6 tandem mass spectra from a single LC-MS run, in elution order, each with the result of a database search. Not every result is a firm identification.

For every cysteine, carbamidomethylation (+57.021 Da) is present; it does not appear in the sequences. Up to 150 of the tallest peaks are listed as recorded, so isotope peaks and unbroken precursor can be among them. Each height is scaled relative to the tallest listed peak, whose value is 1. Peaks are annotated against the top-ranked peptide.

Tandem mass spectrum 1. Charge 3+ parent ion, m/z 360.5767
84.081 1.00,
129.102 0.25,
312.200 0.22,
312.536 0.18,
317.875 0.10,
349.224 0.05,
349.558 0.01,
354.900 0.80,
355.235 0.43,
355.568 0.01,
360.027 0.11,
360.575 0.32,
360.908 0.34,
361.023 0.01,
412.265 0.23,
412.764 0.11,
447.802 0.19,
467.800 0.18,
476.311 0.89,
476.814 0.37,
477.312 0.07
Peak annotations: 476.311: y8++, 129.102: y1-H2O, 467.800: y8-NH3++, 354.900: precursor-NH3+++, 360.575: precursor+++, 84.081: K-NH3 immonium, 355.235: precursor-NH3+++ iso1, 355.568: precursor-NH3+++ iso2, 360.908: precursor+++ iso1, 476.814: y8++ iso1, 477.312: y8++ iso2
Candidates, best first:
1. KPVAKRPRK (confidence 60%)
2. none of these (confidence 40%)

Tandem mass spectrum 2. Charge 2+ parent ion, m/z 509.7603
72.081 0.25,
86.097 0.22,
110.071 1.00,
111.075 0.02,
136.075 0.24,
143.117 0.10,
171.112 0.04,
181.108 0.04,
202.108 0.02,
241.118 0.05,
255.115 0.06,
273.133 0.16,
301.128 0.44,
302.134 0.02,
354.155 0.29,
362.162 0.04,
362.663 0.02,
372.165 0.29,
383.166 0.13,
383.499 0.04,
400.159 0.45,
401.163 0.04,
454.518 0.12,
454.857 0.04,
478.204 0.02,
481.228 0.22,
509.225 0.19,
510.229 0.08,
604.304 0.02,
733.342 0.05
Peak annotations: -
Candidates, best first: no peptide assigned

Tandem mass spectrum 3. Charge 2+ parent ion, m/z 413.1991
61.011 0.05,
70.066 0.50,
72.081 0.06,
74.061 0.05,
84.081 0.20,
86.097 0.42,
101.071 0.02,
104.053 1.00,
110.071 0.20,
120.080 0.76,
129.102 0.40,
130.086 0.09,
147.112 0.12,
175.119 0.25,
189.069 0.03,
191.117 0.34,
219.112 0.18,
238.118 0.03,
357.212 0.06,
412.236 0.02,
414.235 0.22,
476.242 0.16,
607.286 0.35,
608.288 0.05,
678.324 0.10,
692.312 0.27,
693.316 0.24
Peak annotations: 175.119: y1 +R, 476.242: y4 +ATE, 607.286: y5 +M, 678.324: y6 +A, 219.112: b2 +FA, 191.117: a2, 74.061: T immonium, 104.053: M immonium, 120.080: F immonium, 608.288: y5 iso1
Candidates, best first:
1. FAMATER (confidence 80%)
2. none of these (confidence 20%)

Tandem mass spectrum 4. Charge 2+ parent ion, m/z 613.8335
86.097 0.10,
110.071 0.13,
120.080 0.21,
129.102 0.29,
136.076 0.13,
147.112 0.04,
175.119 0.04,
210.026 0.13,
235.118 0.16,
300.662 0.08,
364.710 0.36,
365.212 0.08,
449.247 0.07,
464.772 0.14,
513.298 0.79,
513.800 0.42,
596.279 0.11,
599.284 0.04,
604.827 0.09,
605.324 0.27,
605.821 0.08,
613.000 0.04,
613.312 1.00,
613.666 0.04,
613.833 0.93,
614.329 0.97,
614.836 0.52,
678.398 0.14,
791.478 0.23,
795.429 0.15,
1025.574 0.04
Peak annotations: -
Candidates, best first: unknown

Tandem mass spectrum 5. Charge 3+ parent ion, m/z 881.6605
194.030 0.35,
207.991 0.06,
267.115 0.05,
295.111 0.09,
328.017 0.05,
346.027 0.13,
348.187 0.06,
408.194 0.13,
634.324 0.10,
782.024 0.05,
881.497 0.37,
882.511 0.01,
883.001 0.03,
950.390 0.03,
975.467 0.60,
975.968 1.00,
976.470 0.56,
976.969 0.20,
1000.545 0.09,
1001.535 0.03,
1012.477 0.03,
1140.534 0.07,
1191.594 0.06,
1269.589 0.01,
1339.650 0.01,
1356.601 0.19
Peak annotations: -
Candidates, best first: not identified

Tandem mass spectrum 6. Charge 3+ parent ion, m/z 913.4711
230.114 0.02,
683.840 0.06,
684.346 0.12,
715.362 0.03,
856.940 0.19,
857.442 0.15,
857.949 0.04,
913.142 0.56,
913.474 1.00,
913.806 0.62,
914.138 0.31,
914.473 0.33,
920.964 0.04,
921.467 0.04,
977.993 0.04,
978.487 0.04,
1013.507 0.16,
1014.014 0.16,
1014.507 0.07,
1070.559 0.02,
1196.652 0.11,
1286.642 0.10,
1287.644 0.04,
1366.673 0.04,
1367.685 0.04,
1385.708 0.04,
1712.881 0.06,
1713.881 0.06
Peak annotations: 1286.642: y11, 1385.708: y12 +V, 1712.881: y15 +PMV, 856.940: y15++, 920.964: y17++ +GA, 977.993: y18++ +N, 1013.507: y19++ +A, 230.114: b3 +AAS, 1367.685: y12-H2O, 684.346: y12-H2O++, 857.442: y15++ iso1, 857.949: y15++ iso2, 921.467: y17++ iso1, 978.487: y18++ iso1, 1014.014: y19++ iso1, 1014.507: y19++ iso2, 1287.644: y11 iso1, 1713.881: y15 iso1
Candidates, best first:
1. AASLEQIANGAPMVVGTHALFQEEVR (confidence 90%)

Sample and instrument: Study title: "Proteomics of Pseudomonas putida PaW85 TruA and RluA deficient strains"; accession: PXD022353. Taxon: Pseudomonas putida KT2440. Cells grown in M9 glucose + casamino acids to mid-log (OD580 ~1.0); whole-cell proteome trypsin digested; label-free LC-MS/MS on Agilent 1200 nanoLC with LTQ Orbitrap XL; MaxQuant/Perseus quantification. The sample: strain: PaW85 (KT2440 isogenic); material: whole cells; genotype: rluA deletion; medium: M9 glucose + casamino acids; time: mid-log phase. Digestion enzyme: trypsin. The peptides were measured on LTQ Orbitrap XL.